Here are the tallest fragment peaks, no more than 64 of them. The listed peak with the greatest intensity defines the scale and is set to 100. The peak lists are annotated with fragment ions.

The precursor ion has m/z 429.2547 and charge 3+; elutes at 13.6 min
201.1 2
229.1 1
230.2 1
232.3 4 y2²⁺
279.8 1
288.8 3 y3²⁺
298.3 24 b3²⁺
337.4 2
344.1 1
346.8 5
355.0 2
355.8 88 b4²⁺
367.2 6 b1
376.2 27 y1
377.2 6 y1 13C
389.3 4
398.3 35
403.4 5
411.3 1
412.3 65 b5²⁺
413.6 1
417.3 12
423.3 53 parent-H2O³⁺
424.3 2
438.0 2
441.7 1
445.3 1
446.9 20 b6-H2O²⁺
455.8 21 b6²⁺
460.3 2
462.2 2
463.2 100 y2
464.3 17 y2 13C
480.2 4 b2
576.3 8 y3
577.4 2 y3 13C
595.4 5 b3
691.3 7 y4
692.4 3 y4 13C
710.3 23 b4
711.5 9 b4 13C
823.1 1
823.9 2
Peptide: [+229.1629]-HLDDLSK[+229.1629]
Probability: 99%
Alternative assignments: none
Modified residues: a TMT 6/10/11-plex tag on the N-terminus and a TMT 6/10/11-plex tag on K7
Calculated monoisotopic mass: 1284.7443 Da
Share of listed intensity explained: 85%
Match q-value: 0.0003
From protein: Periodic tryptophan protein 2 homolog (PWP2, Q15269)
Location: 855-861
Protein's organism: Homo sapiens
Order not shown by the fragments: none

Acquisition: The material is from Homo sapiens. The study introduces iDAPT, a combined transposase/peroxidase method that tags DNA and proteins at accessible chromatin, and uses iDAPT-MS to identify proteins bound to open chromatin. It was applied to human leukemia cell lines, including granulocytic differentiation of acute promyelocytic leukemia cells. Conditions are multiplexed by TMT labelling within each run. Enzyme used for proteolysis: trypsin. Recorded with CID fragmentation (instrument: LTQ Orbitrap). Fragment masses are of low resolution, good to about 0.5 m/z.